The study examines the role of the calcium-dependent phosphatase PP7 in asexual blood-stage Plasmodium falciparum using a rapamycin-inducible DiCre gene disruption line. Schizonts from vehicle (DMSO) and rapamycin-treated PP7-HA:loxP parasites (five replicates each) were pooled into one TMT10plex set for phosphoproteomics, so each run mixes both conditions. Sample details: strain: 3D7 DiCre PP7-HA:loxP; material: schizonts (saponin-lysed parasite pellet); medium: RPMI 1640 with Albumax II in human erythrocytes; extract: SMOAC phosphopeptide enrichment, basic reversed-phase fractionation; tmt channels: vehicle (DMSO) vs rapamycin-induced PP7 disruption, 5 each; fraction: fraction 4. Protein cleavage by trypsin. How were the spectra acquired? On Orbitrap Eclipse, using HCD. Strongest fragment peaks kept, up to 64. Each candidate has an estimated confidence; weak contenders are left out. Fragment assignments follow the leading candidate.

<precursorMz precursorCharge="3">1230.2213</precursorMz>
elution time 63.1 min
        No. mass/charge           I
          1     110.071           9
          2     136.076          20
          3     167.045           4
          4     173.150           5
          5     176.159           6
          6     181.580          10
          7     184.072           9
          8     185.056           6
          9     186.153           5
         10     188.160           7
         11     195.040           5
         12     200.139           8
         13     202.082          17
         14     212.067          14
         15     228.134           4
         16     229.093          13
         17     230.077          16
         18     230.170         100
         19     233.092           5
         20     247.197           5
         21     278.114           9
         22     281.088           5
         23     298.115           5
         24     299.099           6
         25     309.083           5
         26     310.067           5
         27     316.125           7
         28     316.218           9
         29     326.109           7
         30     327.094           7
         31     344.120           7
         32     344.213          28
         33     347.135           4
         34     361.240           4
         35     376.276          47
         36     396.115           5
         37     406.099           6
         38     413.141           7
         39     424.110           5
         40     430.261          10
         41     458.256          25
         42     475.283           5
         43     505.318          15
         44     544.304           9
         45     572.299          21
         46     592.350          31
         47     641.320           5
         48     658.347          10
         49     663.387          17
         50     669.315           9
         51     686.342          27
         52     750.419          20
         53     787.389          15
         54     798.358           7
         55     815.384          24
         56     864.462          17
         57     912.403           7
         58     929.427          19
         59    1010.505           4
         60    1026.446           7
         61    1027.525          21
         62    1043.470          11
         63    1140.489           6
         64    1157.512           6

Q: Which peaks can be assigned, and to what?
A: 376.276 is y1, 505.318 is y2, 592.350 is y3, 663.387 is y4, 750.419 is y5, 864.462 is y6, 1027.525 is y7, 344.213 is b1, 458.256 is b2, 572.299 is b3, 686.342 is b4, 815.384 is b5, 929.427 is b6, 1043.470 is b7, 1157.512 is b8, 1010.505 is y7-NH3, 669.315 is b4-NH3, 798.358 is b5-NH3, 912.403 is b6-NH3, 1026.446 is b7-NH3, 1140.489 is b8-NH3, 316.218 is a1, 430.261 is a2, 544.304 is a3, 658.347 is a4, 787.389 is a5, 184.072 is NS-H2O internal, 200.139 is NI-CO internal, 202.082 is NS internal, 228.134 is NI internal, 229.093 is NN internal, 230.077 is ND internal, 278.114 is YN internal, 298.115 is NSN-H2O internal, 316.125 is NSN internal, 344.120 is NND internal, 136.076 is Imm-Y, 230.170 is cleaved tag

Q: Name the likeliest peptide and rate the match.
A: [+229.1629]-NNNNENNNNDNNDNIYNSNNIYNSASEK[+229.1629] - confident

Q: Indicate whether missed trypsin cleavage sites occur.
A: None present.

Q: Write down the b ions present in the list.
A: b1, b2, b3, b4, b5, b6, b7 and b8.

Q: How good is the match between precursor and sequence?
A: m/z calculated: 1230.2214. Resulting error: -0.1 ppm.